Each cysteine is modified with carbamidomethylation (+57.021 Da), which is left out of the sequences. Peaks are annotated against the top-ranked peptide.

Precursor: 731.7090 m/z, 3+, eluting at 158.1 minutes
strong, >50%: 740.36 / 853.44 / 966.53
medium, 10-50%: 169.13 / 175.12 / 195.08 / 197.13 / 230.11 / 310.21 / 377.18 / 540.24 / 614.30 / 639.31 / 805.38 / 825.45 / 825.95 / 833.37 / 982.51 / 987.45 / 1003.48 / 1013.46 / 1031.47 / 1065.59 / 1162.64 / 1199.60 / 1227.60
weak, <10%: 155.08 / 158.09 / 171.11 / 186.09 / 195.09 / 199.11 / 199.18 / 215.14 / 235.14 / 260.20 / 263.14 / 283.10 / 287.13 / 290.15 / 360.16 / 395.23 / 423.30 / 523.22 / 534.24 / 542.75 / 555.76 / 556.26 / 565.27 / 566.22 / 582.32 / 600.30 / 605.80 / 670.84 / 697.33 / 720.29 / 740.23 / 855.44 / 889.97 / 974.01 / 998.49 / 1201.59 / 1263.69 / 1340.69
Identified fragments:
- y6, 740.36
- y7, 853.44
- y8, 966.53
- y1, 175.12
- y10, 1162.64
- y4, 540.24
- b8, 833.37
- b10, 1031.47
- y18++, 982.51
- y5, 639.31
- internal-PV, 197.13
- internal-PV-CO, 169.13
- b2, 230.11
- internal-PVI, 310.21
- a8, 805.38
- a10, 1003.48
- b12, 1227.60
- b10-H2O, 1013.46
- a12, 1199.60
- y9, 1065.59
- y3, 377.18
- b5, 566.22
- b3, 287.13
- y16++, 889.97
- internal-PG, 155.08
- internal-VY-CO, 235.14
- b7, 720.29
- internal-PT, 199.11
- internal-IT, 215.14
- y11, 1263.69
- y4-NH3, 523.22
- b13, 1340.69
- internal-PVII, 423.30
- internal-GL, 171.11
- internal-QG, 186.09
- internal-VY, 263.14
- internal-PTPV, 395.23
- y1-NH3, 158.09
- y2, 290.15
Leading candidate: TQGQEPGLPTPVIITVYSDR with a sodium ion in place of a proton (+21.982 Da) (unlocalised) (confidence 0.90)
Protein match: Large ribosomal subunit protein uL11 (rplK, Q9HWC5)
Residues: 46-65
Precursor neutral mass: 2192.105 Da

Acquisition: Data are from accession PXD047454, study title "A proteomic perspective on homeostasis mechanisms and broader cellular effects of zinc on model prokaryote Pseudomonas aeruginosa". The sample comes from Pseudomonas aeruginosa PAO1. Conditions of this sample: material: cells; medium: M9 minimal medium; time: 16 h (mid-log phase). The proteins underwent trypsin digestion. The experiment used Q Exactive as its mass spectrometer.